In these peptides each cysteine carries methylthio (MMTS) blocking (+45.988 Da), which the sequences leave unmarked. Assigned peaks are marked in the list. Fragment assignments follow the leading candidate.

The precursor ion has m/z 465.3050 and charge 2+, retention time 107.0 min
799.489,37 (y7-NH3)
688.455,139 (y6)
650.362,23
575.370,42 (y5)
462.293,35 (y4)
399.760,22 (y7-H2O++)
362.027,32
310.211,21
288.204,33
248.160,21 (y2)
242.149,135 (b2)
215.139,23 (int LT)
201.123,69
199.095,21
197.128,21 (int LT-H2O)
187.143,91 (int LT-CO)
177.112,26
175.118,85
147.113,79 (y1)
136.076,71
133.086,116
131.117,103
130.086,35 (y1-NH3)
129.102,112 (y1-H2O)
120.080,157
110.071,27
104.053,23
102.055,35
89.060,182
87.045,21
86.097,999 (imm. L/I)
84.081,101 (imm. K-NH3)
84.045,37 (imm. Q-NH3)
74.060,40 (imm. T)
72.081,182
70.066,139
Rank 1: IQLLTLTK
Assignment confidence: very high
Not ruled out: -
Modifications: none
Elemental formula: C43H80N10O12
Monoisotopic mass: 928.5957 Da
Mass error: -0.3 ppm
Explained intensity: 59%
Bonds covered: 5 of 7
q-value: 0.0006
Protein: DNA polymerase alpha catalytic subunit A (POL1, P13382)
Protein positions: 768-775
Precursor neutral mass: 928.595 Da
Residues the ladder does not order: I1-Q2, T5-L6

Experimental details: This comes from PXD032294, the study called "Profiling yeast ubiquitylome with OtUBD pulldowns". This one is from Saccharomyces cerevisiae. Recorded for this sample: material: whole cell lysate, affinity pulldown eluate; medium: YPD; time: mid-exponential phase. Proteins were subjected to digestion with trypsin. Instrument used: Q Exactive.